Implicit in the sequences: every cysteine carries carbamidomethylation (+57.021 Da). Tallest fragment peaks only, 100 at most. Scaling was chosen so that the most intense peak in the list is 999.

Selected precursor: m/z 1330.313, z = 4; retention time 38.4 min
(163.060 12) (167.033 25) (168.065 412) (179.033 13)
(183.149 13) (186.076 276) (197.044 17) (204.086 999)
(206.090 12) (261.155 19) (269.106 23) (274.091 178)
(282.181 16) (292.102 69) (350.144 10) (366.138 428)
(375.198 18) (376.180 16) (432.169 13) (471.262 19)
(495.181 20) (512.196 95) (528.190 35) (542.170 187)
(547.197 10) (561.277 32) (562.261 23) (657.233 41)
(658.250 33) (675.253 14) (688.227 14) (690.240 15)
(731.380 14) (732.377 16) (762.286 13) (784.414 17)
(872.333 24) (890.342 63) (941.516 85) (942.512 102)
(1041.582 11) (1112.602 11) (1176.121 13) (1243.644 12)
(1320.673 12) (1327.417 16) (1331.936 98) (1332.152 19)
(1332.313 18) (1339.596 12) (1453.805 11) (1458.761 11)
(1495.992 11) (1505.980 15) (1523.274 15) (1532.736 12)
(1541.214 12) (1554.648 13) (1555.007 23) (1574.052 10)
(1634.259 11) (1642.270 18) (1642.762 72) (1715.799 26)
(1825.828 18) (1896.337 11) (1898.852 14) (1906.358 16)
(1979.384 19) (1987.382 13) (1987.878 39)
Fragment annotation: no assignments
Peptide candidates: no reliable match
Precursor neutral mass: 5317.223 Da

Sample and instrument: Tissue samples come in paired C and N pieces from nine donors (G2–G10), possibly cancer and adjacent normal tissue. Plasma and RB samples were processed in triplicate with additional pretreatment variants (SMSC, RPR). Digestion of the proteins employed trypsin. The fragmentation method was HCD.